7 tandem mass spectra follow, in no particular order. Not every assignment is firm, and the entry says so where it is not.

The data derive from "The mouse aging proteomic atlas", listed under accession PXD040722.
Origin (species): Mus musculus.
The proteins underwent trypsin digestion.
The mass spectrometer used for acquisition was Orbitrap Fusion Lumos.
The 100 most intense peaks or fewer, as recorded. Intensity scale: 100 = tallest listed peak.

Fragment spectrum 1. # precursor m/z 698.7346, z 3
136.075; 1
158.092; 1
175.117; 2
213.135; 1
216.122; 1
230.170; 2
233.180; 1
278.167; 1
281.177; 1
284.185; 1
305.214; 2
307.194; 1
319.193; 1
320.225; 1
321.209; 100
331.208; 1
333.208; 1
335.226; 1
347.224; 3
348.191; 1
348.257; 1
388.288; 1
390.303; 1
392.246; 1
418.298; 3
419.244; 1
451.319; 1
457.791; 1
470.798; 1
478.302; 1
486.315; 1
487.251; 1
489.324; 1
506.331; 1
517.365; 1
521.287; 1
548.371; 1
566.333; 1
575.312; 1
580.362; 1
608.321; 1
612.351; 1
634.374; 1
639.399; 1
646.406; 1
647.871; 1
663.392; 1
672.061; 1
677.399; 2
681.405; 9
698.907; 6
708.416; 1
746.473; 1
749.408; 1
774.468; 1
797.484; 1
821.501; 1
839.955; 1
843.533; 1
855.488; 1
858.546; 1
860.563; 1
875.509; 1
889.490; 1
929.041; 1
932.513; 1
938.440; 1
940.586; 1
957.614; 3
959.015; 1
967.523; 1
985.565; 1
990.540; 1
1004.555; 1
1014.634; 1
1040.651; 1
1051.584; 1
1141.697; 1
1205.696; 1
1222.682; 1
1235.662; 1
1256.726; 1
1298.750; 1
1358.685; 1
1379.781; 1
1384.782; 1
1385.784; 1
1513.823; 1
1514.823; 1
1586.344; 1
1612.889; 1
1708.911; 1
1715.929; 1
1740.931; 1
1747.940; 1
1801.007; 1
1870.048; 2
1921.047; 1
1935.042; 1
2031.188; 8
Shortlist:
1. [TMTpro]-IVEQDTM[Oxidation]PPK[TMTpro]GVR, 90%
Error: +0.9 ppm
Precursor neutral mass: 2093.182 Da
Peak assignments: y1 +R = 175.117, y3 +GV = 331.208, y5 +PK[TMTpro] = 860.563, y6 +P = 957.614, y8 +TM[Oxidation] = 1205.696, b1 +[TMTpro]-I = 418.298, b2 +V = 517.365, b3 +E = 646.406, b4 +Q = 774.468, b5 +D = 889.490, b6 +T = 990.540, y1-NH3 = 158.092, y5-NH3 = 843.533, y6-NH3 = 940.586, y6-NH3²⁺ = 470.798, y7-CH4SO = 1040.651, y8-CH4SO = 1141.697, y9-CH4SO = 1256.726, y10-CH4SO = 1384.782, y11-CH4SO = 1513.823, y12-CH4SO = 1612.889, a1 = 390.303, a4 = 746.473, precursor-CH4SO³⁺ = 677.399, tag ion = 305.214, y10-CH4SO isotope = 1385.784, y11-CH4SO isotope = 1514.823

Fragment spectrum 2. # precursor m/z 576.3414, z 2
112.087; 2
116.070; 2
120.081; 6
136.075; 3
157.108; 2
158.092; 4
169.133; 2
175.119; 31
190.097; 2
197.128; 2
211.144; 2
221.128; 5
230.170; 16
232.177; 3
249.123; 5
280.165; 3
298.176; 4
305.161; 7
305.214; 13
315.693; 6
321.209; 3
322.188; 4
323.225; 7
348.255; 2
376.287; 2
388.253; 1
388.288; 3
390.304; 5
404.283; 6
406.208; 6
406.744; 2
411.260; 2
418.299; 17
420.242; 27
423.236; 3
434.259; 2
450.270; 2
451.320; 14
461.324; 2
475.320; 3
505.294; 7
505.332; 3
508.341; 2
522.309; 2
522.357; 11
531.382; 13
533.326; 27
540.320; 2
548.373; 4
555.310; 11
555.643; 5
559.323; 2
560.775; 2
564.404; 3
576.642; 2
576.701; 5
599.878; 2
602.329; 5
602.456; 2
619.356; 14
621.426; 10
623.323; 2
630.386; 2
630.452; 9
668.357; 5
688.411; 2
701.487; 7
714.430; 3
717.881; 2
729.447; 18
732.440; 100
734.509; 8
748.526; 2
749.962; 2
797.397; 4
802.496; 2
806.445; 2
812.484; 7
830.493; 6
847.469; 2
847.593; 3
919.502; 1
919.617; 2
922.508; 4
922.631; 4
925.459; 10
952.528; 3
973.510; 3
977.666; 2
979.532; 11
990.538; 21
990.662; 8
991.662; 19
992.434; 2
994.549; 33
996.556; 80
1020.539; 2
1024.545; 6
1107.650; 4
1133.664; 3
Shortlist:
1. [TMTpro]-DLPVTFR, 99%
Error: +1.0 ppm
From protein: Angiotensin-converting enzyme (Ace, P09470)
Precursor neutral mass: 1150.668 Da
Peak assignments: y1 +R = 175.119, y2 +F = 322.188, y3 +T = 423.236, y4 +V = 522.309, y5 +P = 619.356, y6 +L = 732.440, b1 +[TMTpro]-D = 420.242, b2 +L = 533.326, b4 +PV = 729.447, b5 +T = 830.493, y1-H2O = 157.108, y1-NH3 = 158.092, y2-NH3 = 305.161, y3-NH3 = 406.208, y5-NH3 = 602.329, y6-H2O = 714.430, b5-H2O = 812.484, a2 = 505.332, a5 = 802.496, PVT-H2O internal = 280.165, PVT internal = 298.176, LPVT internal = 411.260, imm. R-NH3 = 112.087, imm. F = 120.081, tag ion = 305.214

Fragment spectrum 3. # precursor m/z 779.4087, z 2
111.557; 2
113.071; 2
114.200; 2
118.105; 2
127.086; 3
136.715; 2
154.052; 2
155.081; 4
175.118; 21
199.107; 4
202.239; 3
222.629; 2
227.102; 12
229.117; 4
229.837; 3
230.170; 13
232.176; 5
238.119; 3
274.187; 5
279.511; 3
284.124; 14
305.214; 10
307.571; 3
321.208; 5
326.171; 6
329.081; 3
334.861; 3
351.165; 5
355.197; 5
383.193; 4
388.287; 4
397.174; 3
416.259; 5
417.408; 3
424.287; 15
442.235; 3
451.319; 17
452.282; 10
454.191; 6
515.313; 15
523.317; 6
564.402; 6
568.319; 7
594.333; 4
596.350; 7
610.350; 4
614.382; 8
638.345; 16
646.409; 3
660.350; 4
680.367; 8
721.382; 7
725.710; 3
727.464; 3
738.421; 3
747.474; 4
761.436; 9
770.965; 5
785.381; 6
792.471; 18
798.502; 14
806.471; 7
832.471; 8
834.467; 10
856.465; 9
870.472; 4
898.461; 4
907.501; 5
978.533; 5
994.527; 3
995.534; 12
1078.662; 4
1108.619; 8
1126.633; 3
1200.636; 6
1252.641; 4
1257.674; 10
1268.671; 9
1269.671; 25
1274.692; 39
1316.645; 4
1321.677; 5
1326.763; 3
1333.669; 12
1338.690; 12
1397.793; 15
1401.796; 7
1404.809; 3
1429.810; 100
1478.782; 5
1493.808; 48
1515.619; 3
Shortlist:
1. [TMTpro]-FADM[Oxidation]IPM[Oxidation]GLAR, 90%
Error: +0.8 ppm
From protein: Cytochrome P450 2A5 (Cyp2a5, P20852)
Precursor neutral mass: 1556.803 Da
Peak assignments: y1 +R = 175.118, y4 +GLA = 416.259, y6 +PM[Oxidation] = 660.350, b1 +[TMTpro]-F = 452.282, b2 +A = 523.317, b3 +D = 638.345, b4 +M[Oxidation] = 785.381, b5 +I = 898.461, b6 +P = 995.534, y6-CH4SO = 596.350, y8-CH4SO = 856.465, b4-CH4SO = 721.382, b5-CH4SO = 834.467, a1 = 424.287, a3 = 610.350, a5 = 870.472, tag ion = 305.214

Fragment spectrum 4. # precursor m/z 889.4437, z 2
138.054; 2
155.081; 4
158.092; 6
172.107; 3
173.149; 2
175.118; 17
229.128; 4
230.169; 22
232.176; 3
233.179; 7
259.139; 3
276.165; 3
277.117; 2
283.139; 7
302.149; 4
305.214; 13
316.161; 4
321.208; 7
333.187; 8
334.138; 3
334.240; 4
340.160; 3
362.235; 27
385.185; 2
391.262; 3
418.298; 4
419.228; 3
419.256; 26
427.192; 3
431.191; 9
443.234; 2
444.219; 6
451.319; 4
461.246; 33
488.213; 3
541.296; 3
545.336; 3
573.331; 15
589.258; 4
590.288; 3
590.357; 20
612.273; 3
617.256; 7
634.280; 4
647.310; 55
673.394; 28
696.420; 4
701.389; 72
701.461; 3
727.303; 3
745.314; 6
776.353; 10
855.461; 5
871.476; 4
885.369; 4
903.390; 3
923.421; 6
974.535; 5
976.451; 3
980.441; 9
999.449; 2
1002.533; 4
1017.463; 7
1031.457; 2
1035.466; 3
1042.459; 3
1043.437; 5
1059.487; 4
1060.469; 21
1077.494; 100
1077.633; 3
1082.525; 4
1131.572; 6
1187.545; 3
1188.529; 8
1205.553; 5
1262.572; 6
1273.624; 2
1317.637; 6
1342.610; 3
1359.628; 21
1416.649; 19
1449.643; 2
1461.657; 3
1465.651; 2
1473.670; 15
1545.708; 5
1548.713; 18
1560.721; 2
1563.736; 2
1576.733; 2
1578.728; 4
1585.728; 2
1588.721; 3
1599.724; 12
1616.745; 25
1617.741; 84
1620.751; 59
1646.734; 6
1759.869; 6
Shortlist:
1. [TMTpro]-GGPGQPGFEGEQGTR, 99%
Error: +0.7 ppm
From protein: Collagen alpha-3(VI) chain (Col6a3, E9PWQ3)
Precursor neutral mass: 1776.873 Da
Peak assignments: y1 +R = 175.118, y2 +T = 276.165, y3 +G = 333.187, y4 +Q = 461.246, y5 +E = 590.288, y6 +G = 647.310, y7 +E = 776.353, y8 +F = 923.421, y9 +G = 980.441, y10 +P = 1077.494, y11 +Q = 1205.553, y12 +G = 1262.572, y13 +P = 1359.628, y14 +G = 1416.649, b1 +[TMTpro]-G = 362.235, b2 +G = 419.256, b4 +PG = 573.331, b5 +Q = 701.389, b7 +PG = 855.461, b8 +F = 1002.533, b9 +E = 1131.572, b11 +GE = 1317.637, y1-NH3 = 158.092, y2-NH3 = 259.139, y3-NH3 = 316.161, y4-H2O = 443.234, y4-NH3 = 444.219, y10-H2O = 1059.487, y10-NH3 = 1060.469, y11-H2O = 1187.545, y11-NH3 = 1188.529, y13-NH3 = 1342.610, a1 = 334.240, a2 = 391.262, a4 = 545.336, a5 = 673.394, a8 = 974.535, GP internal = 155.081, FE internal = 277.117, PGQ internal = 283.139, PGF internal = 302.149, GFE internal = 334.138, GPGQ internal = 340.160, PGFE internal = 431.191, PGFEG internal = 488.213, PGFEGE internal = 617.256, tag ion = 305.214

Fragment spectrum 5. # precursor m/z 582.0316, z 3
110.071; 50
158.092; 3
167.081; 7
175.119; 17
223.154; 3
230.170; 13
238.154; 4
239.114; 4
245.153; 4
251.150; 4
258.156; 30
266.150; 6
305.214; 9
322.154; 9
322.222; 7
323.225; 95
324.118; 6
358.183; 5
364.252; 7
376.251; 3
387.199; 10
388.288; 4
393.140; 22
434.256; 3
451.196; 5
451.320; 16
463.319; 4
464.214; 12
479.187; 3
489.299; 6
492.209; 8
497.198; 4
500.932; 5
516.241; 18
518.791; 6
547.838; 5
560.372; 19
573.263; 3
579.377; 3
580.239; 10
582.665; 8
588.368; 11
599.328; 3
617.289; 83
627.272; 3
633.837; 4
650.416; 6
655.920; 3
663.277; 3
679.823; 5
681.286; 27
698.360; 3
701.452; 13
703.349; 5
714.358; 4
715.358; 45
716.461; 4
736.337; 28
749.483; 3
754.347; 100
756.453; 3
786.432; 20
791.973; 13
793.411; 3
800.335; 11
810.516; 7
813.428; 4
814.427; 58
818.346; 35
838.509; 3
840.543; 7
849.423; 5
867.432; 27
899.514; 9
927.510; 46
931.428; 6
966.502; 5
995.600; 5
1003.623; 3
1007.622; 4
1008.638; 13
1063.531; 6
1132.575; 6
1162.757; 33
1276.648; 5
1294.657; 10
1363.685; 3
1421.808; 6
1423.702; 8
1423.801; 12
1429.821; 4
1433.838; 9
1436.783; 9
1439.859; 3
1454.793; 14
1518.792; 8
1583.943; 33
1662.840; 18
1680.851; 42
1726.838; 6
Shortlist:
1. [TMTpro]-EK[TMTpro]EVAQK[TMTpro], 90%
Error: +1.0 ppm
From protein: Inter-alpha-trypsin inhibitor heavy chain H3 (Itih3, Q61704)
Precursor neutral mass: 1743.073 Da
Peak assignments: y1 +K[TMTpro] = 451.320, y2 +Q = 579.377, y3 +A = 650.416, y4 +V = 749.483, y6²⁺ +K[TMTpro]E = 655.920, b1 +[TMTpro]-E = 434.256, b3 +K[TMTpro]E = 995.600, b4²⁺ +V = 547.838, b3-H2O²⁺ = 489.299, tag ion = 305.214

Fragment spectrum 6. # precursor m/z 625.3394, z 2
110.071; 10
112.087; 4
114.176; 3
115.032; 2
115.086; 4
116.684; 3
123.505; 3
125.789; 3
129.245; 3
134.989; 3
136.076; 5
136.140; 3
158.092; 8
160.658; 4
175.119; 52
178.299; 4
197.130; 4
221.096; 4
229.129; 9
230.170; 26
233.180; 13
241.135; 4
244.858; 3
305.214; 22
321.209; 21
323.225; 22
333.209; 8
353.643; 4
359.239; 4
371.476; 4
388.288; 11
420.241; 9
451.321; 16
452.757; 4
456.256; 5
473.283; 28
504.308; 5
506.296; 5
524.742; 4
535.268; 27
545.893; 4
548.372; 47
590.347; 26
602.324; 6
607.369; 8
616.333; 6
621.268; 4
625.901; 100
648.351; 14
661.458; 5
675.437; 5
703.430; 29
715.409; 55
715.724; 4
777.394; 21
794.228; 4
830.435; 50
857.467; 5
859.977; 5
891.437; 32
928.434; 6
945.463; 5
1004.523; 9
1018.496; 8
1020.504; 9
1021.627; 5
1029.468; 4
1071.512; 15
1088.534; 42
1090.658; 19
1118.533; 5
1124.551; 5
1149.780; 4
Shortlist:
1. [TMTpro]-DDIENIAR, 99%
Error: +0.6 ppm
From protein: SWI/SNF-related matrix-associated actin-dependent regulator of chromatin subfamily A member 5 (Smarca5, Q91ZW3)
Precursor neutral mass: 1248.664 Da
Peak assignments: y1 +R = 175.119, y3 +IA = 359.239, y4 +N = 473.283, y5 +E = 602.324, y6 +I = 715.409, y7 +D = 830.435, b1 +[TMTpro]-D = 420.241, b2 +D = 535.268, b3 +I = 648.351, b4 +E = 777.394, b5 +N = 891.437, b6 +I = 1004.523, y1-NH3 = 158.092, y2-NH3 = 229.129, y4-NH3 = 456.256, precursor-H2O²⁺ = 616.333, imm. R-NH3 = 112.087, tag ion = 305.214

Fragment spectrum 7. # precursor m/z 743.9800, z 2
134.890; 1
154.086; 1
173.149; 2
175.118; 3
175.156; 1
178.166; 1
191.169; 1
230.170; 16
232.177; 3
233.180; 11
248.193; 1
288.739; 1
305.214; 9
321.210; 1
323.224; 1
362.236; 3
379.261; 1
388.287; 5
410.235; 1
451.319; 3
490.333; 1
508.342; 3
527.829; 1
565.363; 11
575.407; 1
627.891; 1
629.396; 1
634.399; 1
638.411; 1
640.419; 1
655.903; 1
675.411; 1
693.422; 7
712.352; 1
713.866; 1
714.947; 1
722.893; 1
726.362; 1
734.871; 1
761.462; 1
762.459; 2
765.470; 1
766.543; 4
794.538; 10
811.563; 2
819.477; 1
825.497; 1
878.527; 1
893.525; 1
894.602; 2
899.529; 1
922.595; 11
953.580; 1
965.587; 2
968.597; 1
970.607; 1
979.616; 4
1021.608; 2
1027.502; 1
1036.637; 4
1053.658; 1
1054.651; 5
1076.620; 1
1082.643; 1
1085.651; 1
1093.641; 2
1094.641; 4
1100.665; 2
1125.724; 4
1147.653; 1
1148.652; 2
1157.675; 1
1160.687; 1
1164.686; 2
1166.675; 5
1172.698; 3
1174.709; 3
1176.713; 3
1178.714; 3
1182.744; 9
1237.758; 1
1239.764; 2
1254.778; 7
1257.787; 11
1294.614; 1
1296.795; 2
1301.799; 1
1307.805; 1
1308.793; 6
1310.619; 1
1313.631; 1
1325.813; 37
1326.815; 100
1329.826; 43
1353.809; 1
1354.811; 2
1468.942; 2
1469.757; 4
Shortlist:
1. [TMTpro]-K[TMTpro]GGAGGK[TMTpro], 65%
2. [TMTpro]-GK[TMTpro]GAGGK[TMTpro], 10%
Two adjacent residues could be the other way round.
Precursor neutral mass: 1485.945 Da
Peak assignments under the best match: y1 +K[TMTpro] = 451.319, y2 +G = 508.342, y3 +G = 565.363, y5 +GA = 693.422, b2 +[TMTpro]-K[TMTpro]G = 794.538, b4 +GA = 922.595, b5 +G = 979.616, b6 +G = 1036.637, y2-H2O = 490.333, a2 = 766.543, a4 = 894.602, tag ion = 305.214